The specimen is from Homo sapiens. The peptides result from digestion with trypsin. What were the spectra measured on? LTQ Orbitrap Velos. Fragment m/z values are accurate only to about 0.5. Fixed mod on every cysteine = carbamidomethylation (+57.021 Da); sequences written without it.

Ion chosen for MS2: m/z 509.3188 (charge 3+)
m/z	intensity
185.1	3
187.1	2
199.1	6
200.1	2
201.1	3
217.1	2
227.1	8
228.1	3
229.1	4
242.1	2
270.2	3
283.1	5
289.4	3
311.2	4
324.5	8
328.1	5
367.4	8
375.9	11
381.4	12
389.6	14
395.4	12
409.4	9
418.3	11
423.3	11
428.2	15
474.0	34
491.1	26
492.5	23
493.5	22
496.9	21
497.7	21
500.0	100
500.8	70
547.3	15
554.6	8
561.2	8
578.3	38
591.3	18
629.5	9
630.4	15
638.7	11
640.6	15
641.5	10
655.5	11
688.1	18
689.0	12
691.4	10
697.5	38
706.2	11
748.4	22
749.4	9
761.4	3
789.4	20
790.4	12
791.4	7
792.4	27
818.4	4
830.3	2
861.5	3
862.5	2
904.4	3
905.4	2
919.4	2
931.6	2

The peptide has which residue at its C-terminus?
Lysine, written K.

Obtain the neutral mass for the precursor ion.
Result 1524.935 Da; calc: (m/z − 1.00728) × 3.

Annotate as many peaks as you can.
y5+ (578.3) | y12++ (697.5) | y7+ (748.4) | y4+ or b7++ (418.3) | b11++ (638.7) | y6+ (691.4) | y7+ M+1 (749.4) | b7-H2O++ (409.4) | y5-NH3+ (561.2) | b7-NH3+ (818.4) | b2-NH3+ (229.1) | y8+ (861.5) | y8+ M+1 (862.5)

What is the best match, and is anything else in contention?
{"K[+4.0251]LR[+6.0201]QELGICPAVK[+4.0251]": 0.99}

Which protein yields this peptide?
Multifunctional protein CAD (CAD, P27708), residues 889 to 901.

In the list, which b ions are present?
b11.

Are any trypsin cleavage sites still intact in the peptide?
None present.